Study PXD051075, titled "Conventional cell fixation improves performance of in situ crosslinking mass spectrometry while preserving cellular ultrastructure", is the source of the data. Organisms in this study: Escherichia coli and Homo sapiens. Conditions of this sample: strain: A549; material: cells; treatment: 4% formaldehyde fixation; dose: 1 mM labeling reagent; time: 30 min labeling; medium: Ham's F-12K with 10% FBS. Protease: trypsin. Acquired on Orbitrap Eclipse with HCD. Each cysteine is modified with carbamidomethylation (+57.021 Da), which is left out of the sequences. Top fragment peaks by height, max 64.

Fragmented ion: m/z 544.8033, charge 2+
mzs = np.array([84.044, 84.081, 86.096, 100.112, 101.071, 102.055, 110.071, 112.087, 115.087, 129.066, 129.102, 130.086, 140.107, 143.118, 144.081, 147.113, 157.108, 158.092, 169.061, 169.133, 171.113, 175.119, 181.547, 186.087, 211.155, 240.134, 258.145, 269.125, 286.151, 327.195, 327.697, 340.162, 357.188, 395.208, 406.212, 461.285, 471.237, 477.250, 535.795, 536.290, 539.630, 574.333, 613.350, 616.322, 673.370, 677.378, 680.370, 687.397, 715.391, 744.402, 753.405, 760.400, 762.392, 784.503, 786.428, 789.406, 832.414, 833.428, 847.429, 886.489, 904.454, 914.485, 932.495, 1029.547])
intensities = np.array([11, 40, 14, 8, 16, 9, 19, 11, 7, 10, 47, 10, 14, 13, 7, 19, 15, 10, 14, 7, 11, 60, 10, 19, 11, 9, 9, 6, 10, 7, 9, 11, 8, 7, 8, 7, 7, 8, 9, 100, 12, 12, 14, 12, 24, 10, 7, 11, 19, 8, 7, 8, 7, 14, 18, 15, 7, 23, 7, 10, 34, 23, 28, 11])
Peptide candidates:
1. RVAAMSVAQR, 99%
Monoisotopic mass: 1087.5920 Da | Precursor error: +0.0 ppm | Explained intensity: 43% | Backbone bonds with an ion: 7 of 9 | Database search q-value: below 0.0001 | From protein: ATP-dependent RNA helicase DHX15 (DHX15, O43143) | Precursor neutral mass: 1087.592 Da | Residues the ladder does not order: A4-S6
Matched peaks:
mz,ion
175.119,y1
762.392,y7
833.428,y8
932.495,y9
616.322,b6
715.391,b7
786.428,b8
914.485,b9
157.108,y1-H2O
158.092,y1-NH3
286.151,y2-NH3
357.188,y3-NH3
687.397,a7
886.489,a9
535.795,parent-H2O++
536.290,parent-NH3++
240.134,internal SVA-H2O
258.145,internal SVA
84.044,imm Q-NH3
101.071,imm Q
112.087,imm R-NH3
Probable second peptide in the scan: GQGSSPVAMQK, 2+, precursor 545.27. Ions: y1 147.113, b2 186.087, y3 406.212, y4 477.250, y6 673.370, y7 760.400, y8 847.429, y9 904.454